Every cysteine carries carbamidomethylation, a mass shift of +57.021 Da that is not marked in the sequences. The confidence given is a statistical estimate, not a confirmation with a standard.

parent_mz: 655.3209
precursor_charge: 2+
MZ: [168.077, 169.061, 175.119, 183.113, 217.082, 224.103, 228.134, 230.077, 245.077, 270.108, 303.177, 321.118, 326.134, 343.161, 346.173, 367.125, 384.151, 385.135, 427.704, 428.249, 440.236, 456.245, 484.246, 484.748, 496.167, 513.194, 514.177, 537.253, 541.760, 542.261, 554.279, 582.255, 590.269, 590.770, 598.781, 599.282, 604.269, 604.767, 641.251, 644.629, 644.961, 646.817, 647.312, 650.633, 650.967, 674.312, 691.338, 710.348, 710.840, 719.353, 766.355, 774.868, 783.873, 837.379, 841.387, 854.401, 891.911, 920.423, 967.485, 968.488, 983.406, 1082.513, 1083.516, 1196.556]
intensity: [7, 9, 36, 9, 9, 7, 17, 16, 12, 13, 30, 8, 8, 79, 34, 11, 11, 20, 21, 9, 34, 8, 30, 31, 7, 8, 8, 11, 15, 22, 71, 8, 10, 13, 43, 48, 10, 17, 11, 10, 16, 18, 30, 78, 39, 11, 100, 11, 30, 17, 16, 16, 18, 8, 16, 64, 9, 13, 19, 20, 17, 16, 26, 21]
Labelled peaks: y1 +R 175.119 | y2 +Q 303.177 | y3 +H 440.236 | y4 +N 554.279 | y5 +H 691.338 | y5(2+) 346.173 | y6 +Y 854.401 | y6(2+) 427.704 | y7 +L 967.485 | y7(2+) 484.246 | y8 +D 1082.513 | y8(2+) 541.760 | y9 +N 1196.556 | y9(2+) 598.781 | b2 +LN 228.134 | b3 +D 343.161 | b4 +L 456.245 | y4-NH3 537.253 | y5-NH3 674.312 | y6-NH3 837.379 | y9-NH3(2+) 590.269 | b3-NH3 326.134 | a4 428.249 | ND internal 230.077 | y7(2+) isotope 484.748 | y9-NH3(2+) isotope 590.770 | y9(2+) isotope 599.282 | y7 isotope 968.488
Candidate peptides:
* LNDLYHNHQR (confidence 99%)
Modified residues: none; Calculated mass: 1308.6323 Da; Precursor mass error: -3.9 ppm; Bond coverage: 9 of 9; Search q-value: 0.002; Protein match: DNA repair protein RAD50 (RAD50, Q92878); Organism: Homo sapiens; Order not shown by the fragments: none

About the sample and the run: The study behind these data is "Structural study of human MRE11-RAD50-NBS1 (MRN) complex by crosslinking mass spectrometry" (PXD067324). The biological source of the sample is Homo sapiens. Recorded for this sample: material: purified recombinant MRN complex with ATM and DNA; strain: Expi293F (expression host); treatment: BS3 crosslinking with 80 bp dsDNA, ATP and ATM; extract: in-gel trypsin digest. Protease for the digest: trypsin. The measurements were made on Orbitrap Exploris 480. Where isotope peaks gave a fragment's charge, it was converted to its singly charged m/z.